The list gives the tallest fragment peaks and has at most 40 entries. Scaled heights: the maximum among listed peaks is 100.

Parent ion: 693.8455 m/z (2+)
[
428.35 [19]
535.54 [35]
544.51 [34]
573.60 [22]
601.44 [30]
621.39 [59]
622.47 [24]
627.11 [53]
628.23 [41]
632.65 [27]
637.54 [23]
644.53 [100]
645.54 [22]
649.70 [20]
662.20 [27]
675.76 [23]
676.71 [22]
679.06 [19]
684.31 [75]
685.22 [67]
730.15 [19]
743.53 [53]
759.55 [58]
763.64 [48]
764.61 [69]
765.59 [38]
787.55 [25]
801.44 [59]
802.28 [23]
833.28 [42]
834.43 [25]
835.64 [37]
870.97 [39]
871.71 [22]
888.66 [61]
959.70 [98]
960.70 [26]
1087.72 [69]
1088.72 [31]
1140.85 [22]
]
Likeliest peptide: LWQAEDPGAMLR, confident, 99%
Theoretical neutral mass: 1385.6762 Da | Precursor mass error: +0.2 ppm
Marked peaks:
428.35,b3
544.51,y10^2
637.54,y11^2
644.53,y6
645.54,y6 isotope
743.53,b6
759.55,y7
888.66,y8
959.70,y9
960.70,y9 isotope
1087.72,y10
1088.72,y10 isotope

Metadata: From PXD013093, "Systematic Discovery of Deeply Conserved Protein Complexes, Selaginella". Biological source: Selaginella moellendorffii. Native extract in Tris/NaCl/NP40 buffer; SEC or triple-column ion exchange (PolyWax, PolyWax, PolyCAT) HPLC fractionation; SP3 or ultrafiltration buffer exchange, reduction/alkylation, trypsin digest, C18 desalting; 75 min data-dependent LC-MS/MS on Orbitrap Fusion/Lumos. Sample details: run type: fraction series; material: green tissue; extract: native protein extract, size exclusion chromatography; fraction: SEC fraction 26. Digestion was done with trypsin. Instrument = Orbitrap Fusion Lumos. Fragments were measured at unit resolution, so match them within 0.5 m/z.